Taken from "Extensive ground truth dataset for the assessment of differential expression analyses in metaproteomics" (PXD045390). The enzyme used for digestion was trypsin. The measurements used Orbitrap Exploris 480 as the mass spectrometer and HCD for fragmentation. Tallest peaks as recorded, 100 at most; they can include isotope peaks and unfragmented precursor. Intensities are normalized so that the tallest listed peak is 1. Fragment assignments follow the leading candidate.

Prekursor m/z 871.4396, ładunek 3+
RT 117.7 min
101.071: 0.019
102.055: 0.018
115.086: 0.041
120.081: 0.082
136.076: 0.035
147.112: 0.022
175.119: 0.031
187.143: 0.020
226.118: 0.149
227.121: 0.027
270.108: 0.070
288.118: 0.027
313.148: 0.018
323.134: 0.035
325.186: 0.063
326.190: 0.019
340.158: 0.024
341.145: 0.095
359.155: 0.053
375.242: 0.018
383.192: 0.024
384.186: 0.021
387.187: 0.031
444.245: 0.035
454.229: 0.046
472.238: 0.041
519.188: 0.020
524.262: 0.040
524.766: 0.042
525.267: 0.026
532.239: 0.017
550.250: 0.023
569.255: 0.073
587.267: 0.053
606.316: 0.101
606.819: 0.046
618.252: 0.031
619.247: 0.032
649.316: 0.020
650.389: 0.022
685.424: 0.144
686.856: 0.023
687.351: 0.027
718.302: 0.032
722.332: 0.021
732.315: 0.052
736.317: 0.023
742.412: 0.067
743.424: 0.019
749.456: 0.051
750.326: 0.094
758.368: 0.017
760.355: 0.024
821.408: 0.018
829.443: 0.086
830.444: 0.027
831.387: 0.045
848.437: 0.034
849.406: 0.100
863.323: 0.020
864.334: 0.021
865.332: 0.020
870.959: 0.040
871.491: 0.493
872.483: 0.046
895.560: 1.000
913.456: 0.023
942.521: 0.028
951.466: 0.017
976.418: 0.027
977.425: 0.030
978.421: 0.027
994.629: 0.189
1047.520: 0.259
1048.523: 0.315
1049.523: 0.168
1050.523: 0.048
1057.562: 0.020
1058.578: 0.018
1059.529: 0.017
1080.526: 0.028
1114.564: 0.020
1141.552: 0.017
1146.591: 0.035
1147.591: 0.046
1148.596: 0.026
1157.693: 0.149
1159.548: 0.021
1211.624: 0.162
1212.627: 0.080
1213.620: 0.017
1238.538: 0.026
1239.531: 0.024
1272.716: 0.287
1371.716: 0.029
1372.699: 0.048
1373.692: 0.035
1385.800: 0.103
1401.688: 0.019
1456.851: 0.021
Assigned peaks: 175.12 -> y(1) +R; 742.41 -> y(6); 829.44 -> y(7) +S; 942.52 -> y(8) +I; 1057.56 -> y(9) +D; 1114.56 -> y(10) +G; 1211.62 -> y(11) +P; 606.32 -> y(11)^2; 760.36 -> b(9); 1159.55 -> b(13); 1401.69 -> b(15) +LE; 1146.59 -> y(22)-H2O^2; 384.19 -> b(5)-H2O; 1141.55 -> b(13)-H2O; 1373.69 -> a(15); 102.06 -> immonium E; 606.82 -> y(11)^2 M+1; 830.44 -> y(7) M+1; 1212.63 -> y(11) M+1; 1213.62 -> y(11) M+2
Peptide: GGTSVSPSSTNLALEPGDISPEDLIR
Confidence: high
PTMs: none | Molecular formula: C110H182N30O43 | Calculated monoisotopic mass: 2611.2977 Da | Precursor mass error: -0.3 ppm | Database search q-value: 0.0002 | Measured neutral mass: 2611.297 Da | Order taken from the database: G1-S9, T10-A13, L14-E15, P21-I25
Probably mixed in: M[+15.9949]NQEVMNLFNPQVPAQNFDSIR [z=3] - 519.19 -> b(4); 618.25 -> b(5); 976.42 -> b(8); 1047.52 -> y(9)